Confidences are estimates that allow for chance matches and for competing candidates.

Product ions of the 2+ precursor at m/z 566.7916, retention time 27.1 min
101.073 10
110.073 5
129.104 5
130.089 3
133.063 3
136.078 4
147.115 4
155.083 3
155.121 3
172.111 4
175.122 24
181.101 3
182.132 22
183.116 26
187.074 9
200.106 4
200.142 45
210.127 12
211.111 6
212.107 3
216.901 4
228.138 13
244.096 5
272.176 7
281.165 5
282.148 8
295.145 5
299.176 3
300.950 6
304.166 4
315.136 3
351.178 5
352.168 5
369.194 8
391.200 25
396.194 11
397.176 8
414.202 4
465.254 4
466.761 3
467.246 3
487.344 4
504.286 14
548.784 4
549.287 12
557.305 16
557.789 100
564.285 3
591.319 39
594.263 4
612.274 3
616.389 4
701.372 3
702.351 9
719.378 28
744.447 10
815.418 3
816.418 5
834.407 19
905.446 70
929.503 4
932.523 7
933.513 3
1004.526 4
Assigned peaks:
- a1, 101.07
- y1, 175.12
- internal AD, 187.07
- a2, 200.14
- b2-18, 210.13
- b2-17, 211.11
- b2, 228.14
- internal DQ, 244.10
- b3-18, 281.17
- b3-17, 282.15
- b3, 299.18
- y2, 304.17
- internal ADQ, 315.14
- y3, 391.20
- b4-18, 396.19
- b4-17, 397.18
- b4, 414.20
- y4, 504.29
- prec-18(2+), 557.79
- y5, 591.32
- b6-17, 612.27
- y6-18, 701.37
- y6-17, 702.35
- y6, 719.38
- y7, 834.41
- y8, 905.45
- y9, 1004.53
Top hit: QVADQSISER (confidence 0.99)
Modified residues: none | Chemical formula: C45H77N15O19 | Precursor mass error: +14.7 ppm | Backbone bonds with an ion: 9 of 9 | From protein: Glutamine ABC transporter (Glutamine-binding lipoprotein) (glnH, A0A2X0S2C1) | Taxon: Brochothrix thermosphacta | Observed mass: 1131.569 Da

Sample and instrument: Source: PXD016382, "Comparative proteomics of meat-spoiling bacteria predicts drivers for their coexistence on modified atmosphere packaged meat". Sample details: material: bacterial cells; medium: meat simulation medium; time: exponential growth phase. Protease used: trypsin. Spectra from Q Exactive HF-X, fragmentation method HCD.